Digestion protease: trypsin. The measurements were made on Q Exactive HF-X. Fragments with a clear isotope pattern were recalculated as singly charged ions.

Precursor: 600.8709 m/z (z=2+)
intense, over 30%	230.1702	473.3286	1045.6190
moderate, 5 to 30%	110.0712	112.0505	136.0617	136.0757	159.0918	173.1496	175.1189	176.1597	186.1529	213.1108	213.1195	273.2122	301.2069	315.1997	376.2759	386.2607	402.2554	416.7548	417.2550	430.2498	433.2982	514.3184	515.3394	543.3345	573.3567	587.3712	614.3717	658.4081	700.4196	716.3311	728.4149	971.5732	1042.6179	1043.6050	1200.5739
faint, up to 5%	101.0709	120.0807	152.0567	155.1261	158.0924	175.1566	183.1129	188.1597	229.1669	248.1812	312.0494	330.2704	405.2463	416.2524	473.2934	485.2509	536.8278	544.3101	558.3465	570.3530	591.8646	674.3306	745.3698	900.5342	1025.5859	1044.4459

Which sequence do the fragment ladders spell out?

The precursor m/z of 600.8709 at charge 2+ translates to a neutral mass of 1199.727 Da.

y series (read from the C-terminus; start 19.018, water plus a proton):
y1 376.2759: +357.2581 = K(+229.16)
y2 473.3286: +97.0527 = P
y3 587.3712: +114.0426 = N
y4 658.4081: +71.0369 = A
y6 900.5342: +242.1261 = perhaps E + L/I (order unknown)
Spacing between the final y ion and MH+: 300.20 = A with the terminal +229.16

b series | from N-terminus | start H+ (1.007):
b1 301.2069: +300.1996 = A with the terminal +229.16
b2 430.2498: +129.0429 = E
b3 543.3345: +113.0847 = L/I
b4 614.3717: +71.0372 = A
b5 728.4149: +114.0432 = N
Between the last b ion and the whole peptide (MH+ - H2O): 454.31 = perhaps K(+229.16) + P (order unknown)

So the match is (+229.16)-AELANPK(+229.16), and its mass works out to 1199.728 Da. The ladders do not distinguish L from I.

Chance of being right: 99%
Interpreted peaks: 376.28: y1, 473.33: y2, 587.37: y3, 658.41: y4, 900.53: y6, 301.21: b1, 430.25: b2, 543.33: b3, 614.37: b4, 728.41: b5, 273.21: a1, 402.26: a2, 515.34: a3, 700.42: a5, 591.86: parent-H2O++, 230.17: intact tag